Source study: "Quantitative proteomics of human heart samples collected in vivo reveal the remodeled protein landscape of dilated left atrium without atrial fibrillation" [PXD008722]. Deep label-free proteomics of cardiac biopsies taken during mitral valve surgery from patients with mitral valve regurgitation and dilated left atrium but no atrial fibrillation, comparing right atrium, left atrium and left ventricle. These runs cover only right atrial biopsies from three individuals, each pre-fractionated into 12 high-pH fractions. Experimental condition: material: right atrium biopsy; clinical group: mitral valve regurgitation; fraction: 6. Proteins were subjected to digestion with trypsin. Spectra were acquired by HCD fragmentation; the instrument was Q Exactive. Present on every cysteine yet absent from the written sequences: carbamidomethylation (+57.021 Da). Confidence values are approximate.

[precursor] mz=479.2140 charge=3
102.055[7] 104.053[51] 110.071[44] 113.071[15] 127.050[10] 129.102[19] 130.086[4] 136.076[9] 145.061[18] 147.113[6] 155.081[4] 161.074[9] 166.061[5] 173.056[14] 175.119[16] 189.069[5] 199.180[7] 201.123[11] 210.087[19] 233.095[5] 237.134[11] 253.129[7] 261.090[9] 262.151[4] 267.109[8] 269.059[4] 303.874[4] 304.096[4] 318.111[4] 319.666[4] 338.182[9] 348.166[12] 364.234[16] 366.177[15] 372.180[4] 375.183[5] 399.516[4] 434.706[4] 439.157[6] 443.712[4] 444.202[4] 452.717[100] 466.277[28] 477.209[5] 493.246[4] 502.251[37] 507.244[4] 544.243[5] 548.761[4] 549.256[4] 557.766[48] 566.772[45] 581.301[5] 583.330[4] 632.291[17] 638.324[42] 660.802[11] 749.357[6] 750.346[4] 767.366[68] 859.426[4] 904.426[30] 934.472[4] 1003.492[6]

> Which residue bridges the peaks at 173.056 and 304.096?
Peak-to-peak difference 131.040; matches methionine (M), residue mass 131.040.

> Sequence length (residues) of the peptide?
12 residues in total.

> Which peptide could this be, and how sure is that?
DGMEVHEGDKYR
Chance of being right: 99%

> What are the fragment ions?
102.055	imm E
104.053	imm M
110.071	imm H
136.076	imm Y
145.061	a2
161.074	internal GM-CO
173.056	b2
175.119	y1
189.069	internal GM
233.095	internal ME-CO
237.134	internal VH
261.090	internal ME
267.109	internal HE
304.096	b3
318.111	internal GME
319.666	y5++
338.182	y2
348.166	internal EVH-H2O
366.177	internal EVH
375.183	y6-H2O++
439.157	internal HEGD
443.712	y7-H2O++
444.202	y7-NH3++
452.717	y7++
466.277	y3
493.246	y8-H2O++
502.251	y8++
557.766	y9-H2O++
566.772	y9++
581.301	y4
632.291	y10++
638.324	y5
660.802	y11++
749.357	y6-H2O
750.346	y6-NH3
767.366	y6
904.426	y7
1003.492	y8

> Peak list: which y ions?
y1, y2, y3, y4, y5, y6, y7, y8, y9, y10 and y11.

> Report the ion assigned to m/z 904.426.
It is y7 at m/z 904.426: the last 7 residues (HEGDKYR), charge 1+.